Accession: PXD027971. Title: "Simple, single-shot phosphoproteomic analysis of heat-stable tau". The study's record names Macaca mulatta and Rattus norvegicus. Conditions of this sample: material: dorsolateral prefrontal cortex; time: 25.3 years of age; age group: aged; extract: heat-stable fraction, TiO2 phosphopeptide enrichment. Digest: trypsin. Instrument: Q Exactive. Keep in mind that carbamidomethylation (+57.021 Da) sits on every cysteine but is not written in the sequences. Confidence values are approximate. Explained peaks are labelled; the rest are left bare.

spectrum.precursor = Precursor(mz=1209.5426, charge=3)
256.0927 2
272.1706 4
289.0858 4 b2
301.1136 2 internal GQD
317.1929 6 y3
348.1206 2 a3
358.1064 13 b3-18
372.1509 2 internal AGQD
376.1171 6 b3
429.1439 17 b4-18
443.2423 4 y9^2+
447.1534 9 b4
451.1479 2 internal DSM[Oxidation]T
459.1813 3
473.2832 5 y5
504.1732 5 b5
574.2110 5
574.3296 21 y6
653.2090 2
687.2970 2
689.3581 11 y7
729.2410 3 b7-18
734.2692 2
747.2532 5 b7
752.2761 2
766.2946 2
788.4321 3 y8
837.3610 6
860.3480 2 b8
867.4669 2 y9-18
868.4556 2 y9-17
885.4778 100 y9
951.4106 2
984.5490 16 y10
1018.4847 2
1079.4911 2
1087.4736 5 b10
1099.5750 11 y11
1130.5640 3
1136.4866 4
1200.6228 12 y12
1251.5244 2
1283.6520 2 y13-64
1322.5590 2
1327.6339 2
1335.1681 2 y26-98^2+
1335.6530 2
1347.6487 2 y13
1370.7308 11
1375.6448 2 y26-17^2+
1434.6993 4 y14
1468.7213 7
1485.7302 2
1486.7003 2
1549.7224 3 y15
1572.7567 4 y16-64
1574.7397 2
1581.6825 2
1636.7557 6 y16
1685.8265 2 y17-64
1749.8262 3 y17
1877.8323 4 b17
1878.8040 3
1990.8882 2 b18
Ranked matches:
#1 [Acetyl]-MDSAGQDINLNS[Phospho]PNKGLLSDSM[Oxidation]TDVPVDTGVAAR (fairly high)
Modified residues: acetylation on the N-terminus, phosphorylation on S12 and oxidation on M22; Theoretical neutral mass: 3625.6277 Da; Precursor error: -6.0 ppm; Matched intensity: 79%; Bond coverage: 21 of 33; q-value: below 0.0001; Residues whose order the peaks leave open: M1-D2, Q6-D7, N9-L10, N11-L17, G30-V31, A32-R34